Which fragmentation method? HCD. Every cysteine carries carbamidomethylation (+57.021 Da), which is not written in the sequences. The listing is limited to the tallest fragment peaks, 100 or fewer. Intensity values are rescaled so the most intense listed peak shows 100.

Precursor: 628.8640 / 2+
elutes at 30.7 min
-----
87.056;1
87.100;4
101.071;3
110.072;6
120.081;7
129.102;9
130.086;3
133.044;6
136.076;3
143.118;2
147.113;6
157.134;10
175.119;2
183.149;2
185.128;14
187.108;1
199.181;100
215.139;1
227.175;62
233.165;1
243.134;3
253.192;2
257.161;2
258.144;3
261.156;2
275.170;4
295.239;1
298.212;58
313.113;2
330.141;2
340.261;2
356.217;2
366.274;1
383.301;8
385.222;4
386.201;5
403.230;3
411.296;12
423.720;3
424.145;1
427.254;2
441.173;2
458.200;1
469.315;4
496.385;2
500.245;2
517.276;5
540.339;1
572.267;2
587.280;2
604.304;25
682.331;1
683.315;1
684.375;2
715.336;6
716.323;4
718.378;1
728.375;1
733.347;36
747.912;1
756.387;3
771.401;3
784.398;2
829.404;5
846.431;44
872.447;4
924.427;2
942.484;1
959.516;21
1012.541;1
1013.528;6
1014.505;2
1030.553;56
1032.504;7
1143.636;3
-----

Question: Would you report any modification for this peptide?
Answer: No, none.

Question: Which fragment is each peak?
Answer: {"y1 +K": 147.113, "y2 +Q": 275.170, "y3 +Q": 403.230, "y4 +N": 517.276, "y5 +S": 604.304, "y6 +E": 733.347, "y7 +L": 846.431, "y7++": 423.720, "y8 +L": 959.516, "y9 +A": 1030.553, "y10 +I": 1143.636, "b2 +LI": 227.175, "b3 +A": 298.212, "b4 +L": 411.296, "y1-H2O": 129.102, "y1-NH3": 130.086, "y2-H2O": 257.161, "y2-NH3": 258.144, "y3-H2O": 385.222, "y3-NH3": 386.201, "y4-NH3": 500.245, "y5-NH3": 587.280, "y6-H2O": 715.336, "y6-NH3": 716.323, "y7-NH3": 829.404, "y8-NH3": 942.484, "y9-H2O": 1012.541, "y9-NH3": 1013.528, "a2": 199.181, "a4": 383.301, "int(IA-CO)": 157.134, "int(IA)": 185.128, "int(LE-CO)": 215.139, "int(LE)": 243.134, "int(SNQ)": 330.141, "int(LLE)": 356.217, "int(ALLE)": 427.254, "int(SNQQ)": 458.200, "immonium N": 87.056, "immonium Q": 101.071}

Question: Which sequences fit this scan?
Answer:
1) LIALLESNQQK (0.99)

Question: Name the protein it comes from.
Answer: Serine--tRNA ligase, mitochondrial (SARS2, Q9NP81), residues 461 to 471.

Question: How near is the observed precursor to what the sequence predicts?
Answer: Compared with the calculated m/z (628.8641), the error amounts to -0.1 ppm.

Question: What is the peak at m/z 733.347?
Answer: mz=733.347; ion=y6; description=the last 6 residues (ESNQQK), charge 1+